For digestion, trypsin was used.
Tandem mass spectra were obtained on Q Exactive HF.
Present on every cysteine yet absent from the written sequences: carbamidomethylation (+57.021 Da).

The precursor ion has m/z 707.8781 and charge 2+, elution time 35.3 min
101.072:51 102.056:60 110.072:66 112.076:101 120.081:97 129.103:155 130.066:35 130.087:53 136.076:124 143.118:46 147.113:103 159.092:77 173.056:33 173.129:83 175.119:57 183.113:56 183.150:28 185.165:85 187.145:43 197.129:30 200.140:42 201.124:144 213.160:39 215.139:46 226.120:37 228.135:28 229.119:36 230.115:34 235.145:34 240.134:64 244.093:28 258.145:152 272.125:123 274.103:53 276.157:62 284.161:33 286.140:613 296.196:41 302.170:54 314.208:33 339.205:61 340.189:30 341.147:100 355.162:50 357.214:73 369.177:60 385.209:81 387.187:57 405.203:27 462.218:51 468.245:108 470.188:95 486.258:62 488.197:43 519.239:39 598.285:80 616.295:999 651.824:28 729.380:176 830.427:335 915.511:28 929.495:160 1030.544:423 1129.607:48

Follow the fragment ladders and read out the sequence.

Converting the precursor at m/z 707.8781 (2+) to neutral mass gives 1413.742 Da.

y ions in order from the C-terminus, measured from water plus a proton (19.018):
y1 147.113: +128.095 = K
y2 276.157: +129.044 = E
y3 405.203: +129.046 = E
y4 462.218: +57.015 = G
y5 519.239: +57.021 = G
y6 616.295: +97.056 = P
y7 729.380: +113.085 = L/I
y8 830.427: +101.047 = T
y9 929.495: +99.068 = V
y10 1030.544: +101.049 = T
y11 1129.607: +99.063 = V
Whole peptide (MH+) minus the last y ion: 285.14 = tentatively E + R, or V + W, order unknown

b-ion ladder, read starting at the N-terminus, from a single proton (1.007):
b2 173.056: +172.049 = tentatively D + G, order unknown
b3 286.140: +113.084 = L/I
b4 385.209: +99.069 = V
b5 486.258: +101.049 = T

So far the sequence reads <gap 172.049>LVTVTLPGGEEK, with masses in place of the unread parts. L is written for L/I.

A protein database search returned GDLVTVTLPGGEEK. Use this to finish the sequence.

172.049 = GD (calculated 172.048)
The whole peptide comes to 1413.735 Da, against 1413.742 measured.

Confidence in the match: 99%
Explained peaks: y6 616.295; b3 286.140; y10 1030.544; y8 830.427; y7 729.380; y9 929.495; y1-18 129.103; a3 258.145; int VT 201.124; b5-18 468.245; y1 147.113; int PGGE 341.147; int PGGEE 470.188; int LV-28 185.165; int VT-28 173.129; b4 385.209; y6-18 598.285; a4 357.214; b5 486.258; y2 276.157; Imm-E 102.056; y3-18 387.187; int VT-18 183.113; int TVT 302.170; y1-17 130.087; y4 462.218; y11 1129.607; int TL 215.139; int TL-28 187.145; int LVT-18 296.196; int LV 213.160; y5 519.239; int DL 229.119; int LVT 314.208; int TVT-18 284.161; b2 173.056; int TL-18 197.129; int GGE 244.093; y3 405.203